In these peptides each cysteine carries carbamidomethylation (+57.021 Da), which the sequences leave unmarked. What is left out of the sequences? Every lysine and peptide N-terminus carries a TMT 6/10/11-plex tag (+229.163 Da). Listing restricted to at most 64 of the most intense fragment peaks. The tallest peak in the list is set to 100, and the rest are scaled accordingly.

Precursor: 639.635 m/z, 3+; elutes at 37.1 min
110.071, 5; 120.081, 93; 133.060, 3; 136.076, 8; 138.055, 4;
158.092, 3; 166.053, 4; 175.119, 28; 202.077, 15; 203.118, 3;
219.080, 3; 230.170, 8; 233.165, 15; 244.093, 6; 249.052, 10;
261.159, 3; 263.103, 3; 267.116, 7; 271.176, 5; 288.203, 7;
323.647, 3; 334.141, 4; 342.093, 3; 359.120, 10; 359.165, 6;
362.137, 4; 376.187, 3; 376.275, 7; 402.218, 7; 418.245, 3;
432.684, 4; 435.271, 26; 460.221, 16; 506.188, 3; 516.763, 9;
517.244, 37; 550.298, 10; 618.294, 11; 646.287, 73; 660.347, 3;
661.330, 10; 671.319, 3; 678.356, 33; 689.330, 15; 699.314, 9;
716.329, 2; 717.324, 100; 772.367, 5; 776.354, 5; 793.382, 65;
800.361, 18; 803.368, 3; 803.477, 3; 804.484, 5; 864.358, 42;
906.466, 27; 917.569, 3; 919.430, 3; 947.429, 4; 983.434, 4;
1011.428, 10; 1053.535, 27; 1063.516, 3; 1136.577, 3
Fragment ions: y_1 +R = 175.119 | y_2 +L = 288.203 | y_3 +F = 435.271 | y_4 +D = 550.298 | y_5 +Q = 678.356 | y_6 +D = 793.382 | y_7 +I = 906.466 | y_8 +F = 1053.535 | b_2 +GD = 402.218 | b_3 +D = 517.244 | b_4 +E = 646.287 | b_5 +A = 717.324 | b_6 +M(+15.99) = 864.358 | b_7 +F = 1011.428 | y_1-NH3 = 158.092 | y_2-NH3 = 271.176 | y_3-NH3 = 418.245 | y_5-H2O = 660.347 | y_5-NH3 = 661.330 | y_6-NH3 = 776.354 | y_9-CH4SO = 1136.577 | b_5-H2O = 699.314 | b_6-CH4SO = 800.361 | b_7-CH4SO = 947.429 | a_4 = 618.294 | a_5 = 689.330 | a_7 = 983.434 | internal-AM(+15.99) = 219.080 | internal-FI-CO = 233.165 | internal-DQ = 244.093 | internal-FI = 261.159 | internal-DF = 263.103 | internal-DQD = 359.120 | internal-FID = 376.187 | internal-DQDF = 506.188 | imm. F = 120.081 | whole tag = 230.170
Suggested sequence: GDDEAM(+15.99)FIDQDFLR
Estimated probability: 99%
Elemental formula: C80[13C]4H126N19[15N]O29S; Calculated mass: 1915.8825 Da; Explained intensity: 83%; Bonds covered: 12 of 13; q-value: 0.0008

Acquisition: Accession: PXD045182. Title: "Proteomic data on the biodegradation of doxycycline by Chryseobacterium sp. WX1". Sample organism: Chryseobacterium sp. P567. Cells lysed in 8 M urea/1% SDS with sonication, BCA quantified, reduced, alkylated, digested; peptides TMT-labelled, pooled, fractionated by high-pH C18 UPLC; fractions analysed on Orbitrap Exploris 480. Sample conditions: strain: WX1; material: cells; time: 24 h; medium: doxycycline degradation medium. The peptides result from digestion with trypsin. Fragmentation was carried out by HCD, with Orbitrap Exploris 480 as the instrument.